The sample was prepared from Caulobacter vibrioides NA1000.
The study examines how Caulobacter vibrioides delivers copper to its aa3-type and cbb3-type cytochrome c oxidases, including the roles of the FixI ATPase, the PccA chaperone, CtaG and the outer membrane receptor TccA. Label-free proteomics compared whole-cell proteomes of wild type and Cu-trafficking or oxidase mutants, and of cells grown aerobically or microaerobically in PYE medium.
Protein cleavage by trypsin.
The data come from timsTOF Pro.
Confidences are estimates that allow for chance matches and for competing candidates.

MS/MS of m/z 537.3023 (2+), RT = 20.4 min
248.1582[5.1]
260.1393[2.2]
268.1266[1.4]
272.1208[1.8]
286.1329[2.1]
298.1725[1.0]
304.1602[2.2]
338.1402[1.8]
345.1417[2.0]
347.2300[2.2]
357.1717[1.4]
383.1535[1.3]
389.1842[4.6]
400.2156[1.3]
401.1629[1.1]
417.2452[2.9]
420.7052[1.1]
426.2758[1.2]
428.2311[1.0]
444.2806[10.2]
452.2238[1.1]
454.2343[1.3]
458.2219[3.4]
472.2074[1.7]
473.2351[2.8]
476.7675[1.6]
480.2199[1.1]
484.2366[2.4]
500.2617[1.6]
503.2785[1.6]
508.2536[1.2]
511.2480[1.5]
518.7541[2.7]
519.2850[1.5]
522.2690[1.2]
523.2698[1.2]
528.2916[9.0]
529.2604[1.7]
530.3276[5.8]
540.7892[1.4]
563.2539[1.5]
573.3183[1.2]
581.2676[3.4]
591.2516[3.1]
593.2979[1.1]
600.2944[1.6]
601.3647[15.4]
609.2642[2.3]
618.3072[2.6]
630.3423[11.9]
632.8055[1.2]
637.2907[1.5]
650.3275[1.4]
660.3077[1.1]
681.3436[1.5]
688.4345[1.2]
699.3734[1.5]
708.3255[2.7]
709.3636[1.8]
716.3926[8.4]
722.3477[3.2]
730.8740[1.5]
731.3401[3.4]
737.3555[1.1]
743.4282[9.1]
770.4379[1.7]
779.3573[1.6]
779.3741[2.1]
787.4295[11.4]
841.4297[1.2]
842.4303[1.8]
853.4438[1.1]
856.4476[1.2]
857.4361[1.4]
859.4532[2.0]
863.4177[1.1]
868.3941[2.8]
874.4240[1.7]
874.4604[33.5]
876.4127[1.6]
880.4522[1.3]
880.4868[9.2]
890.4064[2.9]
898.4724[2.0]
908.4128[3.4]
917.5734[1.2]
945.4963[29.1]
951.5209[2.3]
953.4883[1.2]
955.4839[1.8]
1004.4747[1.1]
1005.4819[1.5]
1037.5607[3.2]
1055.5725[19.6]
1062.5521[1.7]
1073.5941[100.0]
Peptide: KASADALIER
How sure: 0.99
Mods: none
Bond coverage: 8 of 9
Protein: TonB-dependent receptor (CCNA_00615, A0A0H3C5V2)
Residues the ladder does not order: E9-R10
Labelled peaks: y2 at 304.1602, y3 at 417.2452, y4 at 530.3276, y5 at 601.3647, y6 at 716.3926, y7 at 787.4295, y8 at 874.4604, y9 at 945.4963, b5 at 473.2351, b8 at 770.4379, y3-NH3 at 400.2156, y8-H2O at 856.4476, y8-NH3 at 857.4361, p-H2O++ at 528.2916, p at 1073.5941, internal-ASAD at 345.1417
Looks chimeric with: MKEAAEAHLGEPVTK, 3+, precursor 537.61. Ions: y2 at 248.1582, y3 at 347.2300, b3 at 389.1842, y4 at 444.2806, y5 at 573.3183, y6 at 630.3423, b7 at 731.3401, y7 at 743.4282, b8 at 868.3941, y8 at 880.4868, y9 at 951.5209